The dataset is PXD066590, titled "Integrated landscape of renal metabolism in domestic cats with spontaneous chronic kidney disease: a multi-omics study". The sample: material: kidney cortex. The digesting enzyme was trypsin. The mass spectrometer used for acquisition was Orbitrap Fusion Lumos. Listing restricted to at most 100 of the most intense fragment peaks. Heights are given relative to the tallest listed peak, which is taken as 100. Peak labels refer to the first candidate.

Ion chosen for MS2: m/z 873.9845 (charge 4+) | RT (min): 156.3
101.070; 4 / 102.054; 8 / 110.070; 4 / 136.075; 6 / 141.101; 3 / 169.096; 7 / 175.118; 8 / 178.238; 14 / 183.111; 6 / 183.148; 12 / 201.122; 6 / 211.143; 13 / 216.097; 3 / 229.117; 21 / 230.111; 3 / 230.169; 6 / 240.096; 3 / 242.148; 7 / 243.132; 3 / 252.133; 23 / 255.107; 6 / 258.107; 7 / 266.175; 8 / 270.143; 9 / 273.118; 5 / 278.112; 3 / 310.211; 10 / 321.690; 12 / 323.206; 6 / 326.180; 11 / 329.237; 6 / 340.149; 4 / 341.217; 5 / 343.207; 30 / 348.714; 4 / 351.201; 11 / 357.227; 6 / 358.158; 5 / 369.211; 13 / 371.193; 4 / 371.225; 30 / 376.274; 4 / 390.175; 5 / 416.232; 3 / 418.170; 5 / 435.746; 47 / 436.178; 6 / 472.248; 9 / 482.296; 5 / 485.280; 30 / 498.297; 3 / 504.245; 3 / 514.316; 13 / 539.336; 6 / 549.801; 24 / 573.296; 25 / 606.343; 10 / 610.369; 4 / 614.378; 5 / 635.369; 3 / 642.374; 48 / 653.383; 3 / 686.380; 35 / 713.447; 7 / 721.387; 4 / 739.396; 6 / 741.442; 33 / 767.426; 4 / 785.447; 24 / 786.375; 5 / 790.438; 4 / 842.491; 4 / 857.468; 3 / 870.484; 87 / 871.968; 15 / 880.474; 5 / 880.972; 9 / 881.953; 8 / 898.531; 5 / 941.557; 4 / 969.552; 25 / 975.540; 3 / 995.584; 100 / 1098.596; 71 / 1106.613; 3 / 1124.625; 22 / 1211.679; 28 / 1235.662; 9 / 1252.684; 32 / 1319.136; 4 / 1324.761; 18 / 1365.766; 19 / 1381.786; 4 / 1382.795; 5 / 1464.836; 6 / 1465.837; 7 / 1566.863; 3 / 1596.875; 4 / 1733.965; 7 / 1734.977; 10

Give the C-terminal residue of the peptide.
Arginine (R).

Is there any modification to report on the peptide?
Yes, it has a TMT 6/10/11-plex tag on the N-terminus.

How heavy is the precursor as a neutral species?
Take the m/z, subtract 1.00728, multiply what remains by 4, and you get 3491.909 Da.

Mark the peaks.
- 995.584: y9
- 870.484: b6
- 1098.596: b8
- 642.374: b4
- 686.380: y6
- 741.442: b5
- 1252.684: y11
- 343.207: y3
- 1211.679: b9
- 969.552: b7
- 573.296: y5
- 785.447: y7
- 252.133: internal-PAT-18
- 1124.625: y10
- 229.117: internal-VE
- 1365.766: y12
- 1324.761: b10
- 369.211: internal-PATV
- 514.316: b3
- 211.143: internal-PL
- 183.148: internal-PL-28
- 326.180: y3-17
- 1734.977: y16+i
- 310.211: internal-PLV
- 270.143: internal-PAT
- 472.248: y4
- 1235.662: y11-17
- 175.118: y1
- 102.054: E immonium
- 258.107: internal-QE
- 242.148: internal-IQ
- 1733.965: y16
- 169.096: internal-PA
- 713.447: a5
- 1465.837: y13+i
- 329.237: b1
- 230.169: intact tag
- 201.122: internal-TV
- 255.107: internal-GTN-18
- 1464.836: y13
- 183.111: internal-TV-18
- 136.075: Y immonium
- 436.178: internal-GTNY
- 341.217: internal-VIQ
- 614.378: a4
- 358.158: internal-EVE
- 898.531: y8
- 1382.795: b11+i
- 273.118: internal-GTN
- 482.296: internal-PATVI
- 101.070: Q immonium
- 1381.786: b11
- 842.491: a6
- 1596.875: b13
- 340.149: internal-EVE-18
- 371.193: internal-IQE
- 941.557: a7
- 1106.613: y10-18
- 498.297: y9(2+)
- 243.132: internal-EL
- 230.111: internal-QE-28
- 278.112: internal-NY
- 216.097: internal-TN
- 141.101: internal-PA-28
- 240.096: internal-QE-18
- 653.383: internal-PLVLTE

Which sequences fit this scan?
(+229.16)-VGQQVEVELLGTNYPATVIQEPLVLTEPAR (99%)

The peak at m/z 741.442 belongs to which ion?
Ion: b5. m/z: 741.442. Corresponds to the first 5 residues (VGQQV), charge 1+.

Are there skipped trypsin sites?
No.